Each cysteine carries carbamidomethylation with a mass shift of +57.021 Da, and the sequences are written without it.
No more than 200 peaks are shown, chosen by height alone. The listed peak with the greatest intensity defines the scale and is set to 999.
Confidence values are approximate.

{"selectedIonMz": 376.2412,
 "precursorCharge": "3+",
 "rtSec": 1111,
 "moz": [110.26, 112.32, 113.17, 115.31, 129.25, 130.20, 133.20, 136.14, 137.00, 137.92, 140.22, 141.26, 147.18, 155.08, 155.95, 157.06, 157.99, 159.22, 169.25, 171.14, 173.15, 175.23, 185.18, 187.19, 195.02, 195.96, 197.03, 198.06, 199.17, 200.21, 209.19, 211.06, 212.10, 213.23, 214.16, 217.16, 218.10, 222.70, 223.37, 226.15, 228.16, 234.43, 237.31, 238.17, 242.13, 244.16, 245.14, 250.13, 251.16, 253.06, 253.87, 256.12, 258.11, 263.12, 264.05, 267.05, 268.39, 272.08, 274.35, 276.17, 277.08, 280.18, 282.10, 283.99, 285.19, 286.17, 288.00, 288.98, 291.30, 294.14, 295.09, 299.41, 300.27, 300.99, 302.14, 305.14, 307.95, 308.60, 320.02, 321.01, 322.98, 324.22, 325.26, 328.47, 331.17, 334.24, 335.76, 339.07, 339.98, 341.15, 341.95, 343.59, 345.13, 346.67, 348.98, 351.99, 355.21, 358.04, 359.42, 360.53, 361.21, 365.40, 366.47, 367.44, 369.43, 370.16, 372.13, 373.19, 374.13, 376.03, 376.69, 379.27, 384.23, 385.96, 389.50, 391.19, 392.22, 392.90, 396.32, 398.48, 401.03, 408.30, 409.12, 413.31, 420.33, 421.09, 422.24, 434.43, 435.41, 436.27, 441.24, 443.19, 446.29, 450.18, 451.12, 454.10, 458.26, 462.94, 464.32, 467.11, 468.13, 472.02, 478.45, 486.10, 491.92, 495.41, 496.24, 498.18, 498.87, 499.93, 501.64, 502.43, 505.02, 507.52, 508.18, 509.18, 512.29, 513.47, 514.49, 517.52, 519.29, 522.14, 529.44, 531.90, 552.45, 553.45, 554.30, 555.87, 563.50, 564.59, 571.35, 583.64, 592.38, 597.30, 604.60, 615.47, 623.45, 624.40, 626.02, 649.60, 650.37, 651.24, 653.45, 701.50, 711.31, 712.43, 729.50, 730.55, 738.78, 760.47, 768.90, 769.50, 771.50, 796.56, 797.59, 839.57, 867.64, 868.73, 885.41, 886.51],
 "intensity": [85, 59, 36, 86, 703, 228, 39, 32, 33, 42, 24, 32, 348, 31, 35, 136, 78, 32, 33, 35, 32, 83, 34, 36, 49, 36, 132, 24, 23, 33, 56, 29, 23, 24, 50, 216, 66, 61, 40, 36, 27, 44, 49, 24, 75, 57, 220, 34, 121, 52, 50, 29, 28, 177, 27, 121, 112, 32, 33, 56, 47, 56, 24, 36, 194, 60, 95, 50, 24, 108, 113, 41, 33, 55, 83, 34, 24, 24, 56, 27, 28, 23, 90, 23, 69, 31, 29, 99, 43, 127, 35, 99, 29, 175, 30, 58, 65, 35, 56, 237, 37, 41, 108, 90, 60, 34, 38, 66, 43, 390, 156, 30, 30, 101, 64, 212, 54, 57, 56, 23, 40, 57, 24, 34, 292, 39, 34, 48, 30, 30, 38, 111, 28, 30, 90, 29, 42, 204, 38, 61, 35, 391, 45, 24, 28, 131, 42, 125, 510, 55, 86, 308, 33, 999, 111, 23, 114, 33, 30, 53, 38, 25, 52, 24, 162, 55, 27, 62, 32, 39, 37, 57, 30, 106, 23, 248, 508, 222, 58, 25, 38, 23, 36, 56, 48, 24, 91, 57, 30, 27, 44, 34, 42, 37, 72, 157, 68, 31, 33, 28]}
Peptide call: LAGRPLKPFK
Estimated confidence: very strong
PTMs: none; Chemical formula: C54H91N15O11; Monoisotopic mass: 1125.7022 Da; Precursor error: -0.4 ppm; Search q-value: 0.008; Order not shown by the fragments: none
Assignments:
507.52  y9++
129.25  y1-H2O
472.02  y8++
147.18  y1
391.19  y3
157.06  a2
495.41  b5
443.19  y7++
294.14  y2
729.50  y6
242.13  b3
392.22  y3 isotope
496.24  b5 isotope
519.29  y4
185.18  b2

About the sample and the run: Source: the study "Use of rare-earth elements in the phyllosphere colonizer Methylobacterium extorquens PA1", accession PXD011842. Sample organism: Methylorubrum extorquens PA1. Digestion was done with trypsin. The peptide ions were fragmented by HCD; the mass spectrometer was Orbitrap Fusion. Low-resolution MS/MS; allow 0.5 m/z on fragment masses.